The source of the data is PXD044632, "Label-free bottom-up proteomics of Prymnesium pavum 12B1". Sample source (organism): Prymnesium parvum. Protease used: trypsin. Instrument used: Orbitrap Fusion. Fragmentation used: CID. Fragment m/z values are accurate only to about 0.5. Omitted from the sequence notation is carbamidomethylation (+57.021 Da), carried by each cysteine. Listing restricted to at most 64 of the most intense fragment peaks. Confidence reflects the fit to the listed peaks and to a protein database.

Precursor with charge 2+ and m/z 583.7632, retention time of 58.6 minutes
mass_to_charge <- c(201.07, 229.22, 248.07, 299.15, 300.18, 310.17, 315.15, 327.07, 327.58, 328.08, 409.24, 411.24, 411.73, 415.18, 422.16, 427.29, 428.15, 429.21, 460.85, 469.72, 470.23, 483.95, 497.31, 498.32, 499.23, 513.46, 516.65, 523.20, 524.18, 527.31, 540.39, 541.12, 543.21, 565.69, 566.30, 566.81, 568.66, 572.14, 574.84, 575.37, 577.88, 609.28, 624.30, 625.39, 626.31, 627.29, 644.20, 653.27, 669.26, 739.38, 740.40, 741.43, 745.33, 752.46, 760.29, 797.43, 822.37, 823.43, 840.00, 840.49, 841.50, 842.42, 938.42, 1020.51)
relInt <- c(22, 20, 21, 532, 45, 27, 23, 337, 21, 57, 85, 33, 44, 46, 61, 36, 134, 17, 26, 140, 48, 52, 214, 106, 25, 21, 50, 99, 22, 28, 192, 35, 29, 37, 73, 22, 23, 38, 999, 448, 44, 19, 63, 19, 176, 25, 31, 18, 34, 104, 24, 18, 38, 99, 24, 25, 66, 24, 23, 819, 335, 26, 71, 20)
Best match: DIWQTTSCR
Confidence: 98%
PTMs: only the fixed ones
Formula: C48H75N15O17S
Theoretical neutral mass: 1165.5186 Da
Precursor mass error: -5.8 ppm
Intensity explained: 29%
Bonds covered: 5 of 8
Source protein: Uncharacterized protein (AB1Y20_022490, A0AB34JJ49)
Position in protein: 260-268
Marked peaks: 201.07 is a(2), 415.18 is b(3), 422.16 is y(3), 469.72 is y(7)^2, 523.20 is y(4), 524.18 is y(4)+i, 543.21 is b(4), 574.84 is precursor-18^2, 624.30 is y(5), 625.39 is y(5)+i, 626.31 is b(5)-18, 745.33 is b(6), 752.46 is y(6), 938.42 is y(7)